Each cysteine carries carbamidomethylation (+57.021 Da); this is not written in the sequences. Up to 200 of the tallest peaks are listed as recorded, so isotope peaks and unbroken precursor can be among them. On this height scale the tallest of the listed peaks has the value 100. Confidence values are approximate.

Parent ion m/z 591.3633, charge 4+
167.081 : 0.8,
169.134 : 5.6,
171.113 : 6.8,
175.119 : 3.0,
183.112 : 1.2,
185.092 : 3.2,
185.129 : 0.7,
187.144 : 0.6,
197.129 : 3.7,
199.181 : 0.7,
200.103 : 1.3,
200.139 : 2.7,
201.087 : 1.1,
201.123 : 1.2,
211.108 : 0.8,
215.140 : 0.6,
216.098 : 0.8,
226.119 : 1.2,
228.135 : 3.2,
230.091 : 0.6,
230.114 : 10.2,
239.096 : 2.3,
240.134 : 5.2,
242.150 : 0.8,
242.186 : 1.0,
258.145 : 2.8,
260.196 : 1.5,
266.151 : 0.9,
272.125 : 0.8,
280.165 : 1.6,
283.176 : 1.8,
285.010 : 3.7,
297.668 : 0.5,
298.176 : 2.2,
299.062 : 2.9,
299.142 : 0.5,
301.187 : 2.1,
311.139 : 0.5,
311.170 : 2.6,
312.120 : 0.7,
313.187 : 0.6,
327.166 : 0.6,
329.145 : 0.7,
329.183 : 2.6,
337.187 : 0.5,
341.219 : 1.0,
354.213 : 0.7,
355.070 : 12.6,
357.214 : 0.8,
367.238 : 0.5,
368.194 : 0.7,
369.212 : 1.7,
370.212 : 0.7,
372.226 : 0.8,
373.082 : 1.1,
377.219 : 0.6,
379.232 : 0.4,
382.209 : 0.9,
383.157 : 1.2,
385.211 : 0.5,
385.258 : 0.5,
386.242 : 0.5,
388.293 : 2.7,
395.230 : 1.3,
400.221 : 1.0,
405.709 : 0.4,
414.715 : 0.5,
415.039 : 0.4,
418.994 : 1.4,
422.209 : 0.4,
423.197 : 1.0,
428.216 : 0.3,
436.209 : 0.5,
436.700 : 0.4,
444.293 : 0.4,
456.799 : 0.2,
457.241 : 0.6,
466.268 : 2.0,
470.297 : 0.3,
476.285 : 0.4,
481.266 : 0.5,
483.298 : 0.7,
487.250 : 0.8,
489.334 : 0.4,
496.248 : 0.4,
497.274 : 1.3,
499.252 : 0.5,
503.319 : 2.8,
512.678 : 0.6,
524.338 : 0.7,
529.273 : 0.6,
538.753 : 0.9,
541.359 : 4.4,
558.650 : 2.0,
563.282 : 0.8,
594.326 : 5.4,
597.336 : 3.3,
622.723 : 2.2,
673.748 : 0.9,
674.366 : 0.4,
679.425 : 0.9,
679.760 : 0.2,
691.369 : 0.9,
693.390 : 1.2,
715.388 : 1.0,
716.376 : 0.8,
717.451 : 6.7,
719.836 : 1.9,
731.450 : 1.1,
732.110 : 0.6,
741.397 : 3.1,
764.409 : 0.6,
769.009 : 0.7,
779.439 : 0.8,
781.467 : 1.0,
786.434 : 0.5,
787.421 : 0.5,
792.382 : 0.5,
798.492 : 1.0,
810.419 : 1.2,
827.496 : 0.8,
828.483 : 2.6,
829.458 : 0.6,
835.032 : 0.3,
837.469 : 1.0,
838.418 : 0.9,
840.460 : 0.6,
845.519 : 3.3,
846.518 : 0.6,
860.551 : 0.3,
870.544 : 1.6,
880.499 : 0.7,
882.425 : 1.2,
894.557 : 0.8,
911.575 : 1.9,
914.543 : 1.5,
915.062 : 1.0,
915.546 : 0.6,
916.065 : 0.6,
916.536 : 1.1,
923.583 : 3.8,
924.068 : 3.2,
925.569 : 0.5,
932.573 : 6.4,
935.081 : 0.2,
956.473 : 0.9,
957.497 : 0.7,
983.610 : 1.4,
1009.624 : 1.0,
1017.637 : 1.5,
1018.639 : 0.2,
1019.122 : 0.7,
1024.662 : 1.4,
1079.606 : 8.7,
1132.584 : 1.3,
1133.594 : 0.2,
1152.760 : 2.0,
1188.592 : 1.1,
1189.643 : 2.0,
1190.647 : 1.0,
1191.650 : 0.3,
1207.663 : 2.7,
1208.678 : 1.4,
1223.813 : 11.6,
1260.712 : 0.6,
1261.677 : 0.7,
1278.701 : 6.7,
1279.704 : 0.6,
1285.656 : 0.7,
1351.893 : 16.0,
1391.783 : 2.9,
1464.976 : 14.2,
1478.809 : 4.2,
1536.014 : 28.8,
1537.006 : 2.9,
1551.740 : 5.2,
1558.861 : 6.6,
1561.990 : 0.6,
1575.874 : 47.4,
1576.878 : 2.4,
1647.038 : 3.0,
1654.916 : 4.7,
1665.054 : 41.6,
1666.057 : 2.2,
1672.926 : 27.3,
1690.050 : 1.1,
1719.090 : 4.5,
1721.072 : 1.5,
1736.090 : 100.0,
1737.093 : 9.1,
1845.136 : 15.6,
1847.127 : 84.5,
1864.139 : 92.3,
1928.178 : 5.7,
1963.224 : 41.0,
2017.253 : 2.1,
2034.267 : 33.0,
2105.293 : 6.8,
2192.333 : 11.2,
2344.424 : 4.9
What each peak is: 175.119 y1 +R; 541.359 y4 +PIR; 798.492 y7 +SGL; 911.575 y8 +L; 1024.662 y9 +L; 1152.760 y10 +K; 1223.813 y11 +A; 1351.893 y12 +K; 1464.976 y13 +L; 1536.014 y14 +A; 512.678 y14+++; 1665.054 y15 +E; 1736.090 y16 +A; 1864.139 y17 +Q; 932.573 y17++; 1963.224 y18 +V; 2034.267 y19 +A; 1017.637 y19++; 2105.293 y20 +A; 2192.333 y21 +S; 731.450 y21+++; 171.113 b2 +GL; 258.145 b3 +S; 329.183 b4 +A; 400.221 b5 +A; 524.338 y4-NH3; 781.467 y7-NH3; 894.557 y8-NH3; 1647.038 y15-H2O; 1847.127 y17-NH3; 923.583 y17-H2O++; 924.068 y17-NH3++; 2017.253 y19-NH3; 240.134 b3-H2O; 311.170 b4-H2O; 382.209 b5-H2O; 597.336 b13-NH3++; 301.187 a4; 372.226 a5; 183.112 internal LS-H2O; 185.129 internal AL; 200.103 internal QA; 200.139 internal KA; 201.087 internal AE; 201.123 internal LS; 228.135 internal VQ; 230.114 internal SAA; 242.150 internal AAV; 242.186 internal LK; 272.125 internal AEA; 329.145 internal QAE; 370.212 internal AAVQ; 385.211 internal AEAL; 428.216 internal VQAE; 1537.006 y14 isotope; 1666.057 y15 isotope; 1737.093 y16 isotope
Match: GLSAAVQAEALKAKLLSGLPIRR, probability 99%
Calculated monoisotopic mass: 2361.4220 Da; Explained intensity: 66%; Cleavages seen: 17 of 22; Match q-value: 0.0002; Organism: Candida albicans

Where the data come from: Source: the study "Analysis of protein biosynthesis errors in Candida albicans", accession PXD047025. The sample derives from Candida albicans. Glass-bead lysis, then 12% SDS-PAGE with 8 gel fractions per lane and in-gel tryptic digestion. C18 nanoLC with a 92 min gradient on a Q Exactive, DDA top-10 HCD. Reinjections used exclusion lists of the most abundant peptides. The sample: strain: T0; genotype: wild type; material: cells; medium: YPD; time: exponential phase (OD 1.0-1.5). The proteins underwent trypsin digestion. The experiment used Q Exactive as its mass spectrometer.